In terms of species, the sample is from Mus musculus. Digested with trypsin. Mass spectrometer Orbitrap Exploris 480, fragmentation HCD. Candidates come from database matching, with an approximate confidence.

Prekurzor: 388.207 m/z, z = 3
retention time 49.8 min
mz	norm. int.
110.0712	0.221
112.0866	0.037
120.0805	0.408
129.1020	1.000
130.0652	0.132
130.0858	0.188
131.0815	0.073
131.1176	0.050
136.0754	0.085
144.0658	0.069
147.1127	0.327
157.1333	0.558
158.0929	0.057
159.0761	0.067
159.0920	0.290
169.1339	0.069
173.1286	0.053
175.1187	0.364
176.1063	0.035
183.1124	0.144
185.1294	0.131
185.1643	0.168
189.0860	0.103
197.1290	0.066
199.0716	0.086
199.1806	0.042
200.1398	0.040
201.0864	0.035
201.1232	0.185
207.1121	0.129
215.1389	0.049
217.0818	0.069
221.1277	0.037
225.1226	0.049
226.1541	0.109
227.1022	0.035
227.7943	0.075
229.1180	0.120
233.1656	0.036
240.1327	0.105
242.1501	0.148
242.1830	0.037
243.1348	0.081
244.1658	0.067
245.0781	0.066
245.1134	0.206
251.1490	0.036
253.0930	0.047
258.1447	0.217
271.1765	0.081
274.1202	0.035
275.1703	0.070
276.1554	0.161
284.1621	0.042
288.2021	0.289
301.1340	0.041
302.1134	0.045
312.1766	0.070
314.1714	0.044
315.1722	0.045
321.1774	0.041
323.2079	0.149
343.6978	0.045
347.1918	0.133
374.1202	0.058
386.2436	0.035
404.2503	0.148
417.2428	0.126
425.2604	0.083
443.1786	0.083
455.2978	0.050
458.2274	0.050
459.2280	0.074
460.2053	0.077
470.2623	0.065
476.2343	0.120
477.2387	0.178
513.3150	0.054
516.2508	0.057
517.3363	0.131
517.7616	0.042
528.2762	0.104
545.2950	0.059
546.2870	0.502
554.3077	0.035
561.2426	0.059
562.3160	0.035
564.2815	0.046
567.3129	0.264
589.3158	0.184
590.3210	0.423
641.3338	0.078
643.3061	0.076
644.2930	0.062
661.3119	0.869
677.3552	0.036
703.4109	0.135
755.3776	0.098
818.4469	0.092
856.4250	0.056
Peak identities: y(1) +K 147.1127; y(2) +E 276.1554; y(3) +K 404.2503; y(4) +L 517.3363; y(5) +W 703.4109; y(6) +D 818.4469; y(8)^2+ +DT 517.7616; b(4) 460.2053; y(1)-18 129.1020; y(1)-17 130.0858; y(2)-18 258.1447; y(3)-18 386.2436; y(5)-17^2+ 343.6978; b(2)-17 227.1022; b(4)-17 443.1786; immonium W 159.0920
Ranked matches:
1. KDTDWLKEK (99%)
Elemental formula: C52H83N13O17
Share of listed intensity explained: 24%
Cleavages seen: 7 of 8
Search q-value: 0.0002
Observed mass: 1161.599 Da
Probably co-isolated: ASFTNSELHR/3 at m/z 387.86, with b(2) 159.0761; y(1) 175.1187; y(2) 312.1766; y(3) 425.2604; y(4) 554.3077; y(5) 641.3338; y(6) 755.3776; y(7) 856.4250